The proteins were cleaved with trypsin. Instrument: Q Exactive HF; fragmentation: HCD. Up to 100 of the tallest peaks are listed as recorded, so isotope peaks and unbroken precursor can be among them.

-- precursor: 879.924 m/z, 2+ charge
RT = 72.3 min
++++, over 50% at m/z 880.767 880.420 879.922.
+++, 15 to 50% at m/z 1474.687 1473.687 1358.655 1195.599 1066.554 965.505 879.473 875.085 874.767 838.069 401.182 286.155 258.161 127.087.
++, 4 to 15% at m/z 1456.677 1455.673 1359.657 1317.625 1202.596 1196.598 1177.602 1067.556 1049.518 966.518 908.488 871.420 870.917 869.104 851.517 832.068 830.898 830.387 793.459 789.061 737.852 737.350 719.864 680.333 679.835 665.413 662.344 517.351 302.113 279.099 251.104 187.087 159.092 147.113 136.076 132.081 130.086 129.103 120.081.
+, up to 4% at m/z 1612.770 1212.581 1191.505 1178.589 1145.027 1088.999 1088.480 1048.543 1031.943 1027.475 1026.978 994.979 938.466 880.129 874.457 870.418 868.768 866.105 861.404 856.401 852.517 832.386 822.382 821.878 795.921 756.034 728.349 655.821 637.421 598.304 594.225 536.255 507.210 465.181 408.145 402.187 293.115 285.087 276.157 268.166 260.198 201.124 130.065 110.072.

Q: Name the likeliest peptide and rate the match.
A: VWDYETGDFERTLK (99%)

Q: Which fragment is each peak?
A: immonium F at 120.081; y1-18 at 129.103; y1-17 at 130.086; immonium Y at 136.076; y1 at 147.113; immonium W at 159.092; int DY-28 at 251.104; a2 at 258.161; y2 at 260.198; int DY at 279.099; b2 at 286.155; int YE at 293.115; int WD at 302.113; b3 at 401.182; b3 isotope at 402.187; int DYE at 408.145; int WDY at 465.181; y4 at 517.351; int WDYE at 594.225; y10^2 at 598.304; y11^2 at 679.835; y11^2 isotope at 680.333; y12-18^2 at 728.349; y12^2 at 737.350; y12^2 isotope at 737.852; y6 at 793.459; y13-17^2 at 821.878; y13-17^2 isotope at 822.382; y13^2 at 830.387; precursor-18^2 at 870.917; precursor-18^2 isotope at 871.420; precursor^2 at 879.922; precursor^2 isotope at 880.420; y7 at 908.488; y8 at 965.505; y9-18 at 1048.543; y9-17 at 1049.518; y9 at 1066.554; y9 isotope at 1067.556; y10-18 at 1177.602; y10-17 at 1178.589; y10 at 1195.599; y10 isotope at 1196.598; y11 at 1358.655; y11 isotope at 1359.657; y12-18 at 1455.673; y12-17 at 1456.677; y12 at 1473.687; y12 isotope at 1474.687